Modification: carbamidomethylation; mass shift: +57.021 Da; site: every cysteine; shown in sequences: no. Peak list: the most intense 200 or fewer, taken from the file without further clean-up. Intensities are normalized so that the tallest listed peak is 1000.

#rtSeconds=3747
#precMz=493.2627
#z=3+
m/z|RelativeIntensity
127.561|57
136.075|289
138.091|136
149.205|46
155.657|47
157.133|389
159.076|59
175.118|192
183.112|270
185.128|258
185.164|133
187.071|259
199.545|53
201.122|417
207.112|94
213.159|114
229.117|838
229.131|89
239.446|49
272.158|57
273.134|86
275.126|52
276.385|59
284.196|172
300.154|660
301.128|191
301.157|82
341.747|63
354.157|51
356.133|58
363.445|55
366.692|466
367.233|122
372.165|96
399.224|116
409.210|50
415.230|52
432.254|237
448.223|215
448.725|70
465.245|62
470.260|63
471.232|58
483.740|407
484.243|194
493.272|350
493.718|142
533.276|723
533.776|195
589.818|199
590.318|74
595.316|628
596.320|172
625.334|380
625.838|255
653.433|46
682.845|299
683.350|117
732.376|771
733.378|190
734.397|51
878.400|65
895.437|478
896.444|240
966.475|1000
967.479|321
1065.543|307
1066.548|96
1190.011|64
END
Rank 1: LDALVAYHYGLSR
Confidence: 99%
Monoisotopic mass: 1476.7725 Da
Error: -4.2 ppm
Explained intensity: 85%
Bond coverage: 10 of 12
Neutral mass: 1476.766 Da
Interpreted peaks:
m/z 136.08: imm. Y
m/z 157.13: AL-CO internal
m/z 159.08: DA-CO internal
m/z 175.12: y1
m/z 185.13: AL internal
m/z 185.16: LV-CO internal
m/z 187.07: DA internal
m/z 201.12: a2
m/z 213.16: LV internal
m/z 229.12: b2
m/z 272.16: a3
m/z 273.13: YH-CO internal
m/z 284.20: ALV internal
m/z 300.15: b3
m/z 301.13: YH internal
m/z 301.16: b3 iso1
m/z 366.69: y6^2
m/z 372.17: AYH internal
m/z 399.22: DALV internal
m/z 415.23: y4-NH3
m/z 432.25: y4
m/z 448.22: y7^2
m/z 448.73: y7^2 iso1
m/z 471.23: VAYH internal
m/z 483.74: y8^2
m/z 484.24: y8^2 iso1
m/z 533.28: y9^2
m/z 533.78: y9^2 iso1
m/z 589.82: y10^2
m/z 590.32: y10^2 iso1
m/z 595.32: y5
m/z 596.32: y5 iso1
m/z 625.33: y11^2
m/z 625.84: y11^2 iso1
m/z 682.85: y12^2
m/z 683.35: y12^2 iso1
m/z 732.38: y6
m/z 733.38: y6 iso1
m/z 895.44: y7
m/z 896.44: y7 iso1
m/z 966.48: y8
m/z 967.48: y8 iso1
m/z 1065.54: y9
m/z 1066.55: y9 iso1

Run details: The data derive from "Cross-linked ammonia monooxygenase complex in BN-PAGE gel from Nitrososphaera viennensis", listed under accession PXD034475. Derived from Nitrososphaera viennensis EN76. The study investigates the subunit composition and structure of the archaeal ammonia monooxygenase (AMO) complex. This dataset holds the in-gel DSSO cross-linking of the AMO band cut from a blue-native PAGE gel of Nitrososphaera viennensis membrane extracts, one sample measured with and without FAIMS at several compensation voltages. Experimental condition: strain: EN76; material: membrane protein complex (ammonia monooxygenase band); treatment: DSSO cross-linking; medium: freshwater medium with ammonium chloride and pyruvate, continuous culture; extract: DDM membrane extract, BN-PAGE band 7. Cleavage enzyme: trypsin. The measurements used Q Exactive HF as the mass spectrometer and HCD for fragmentation.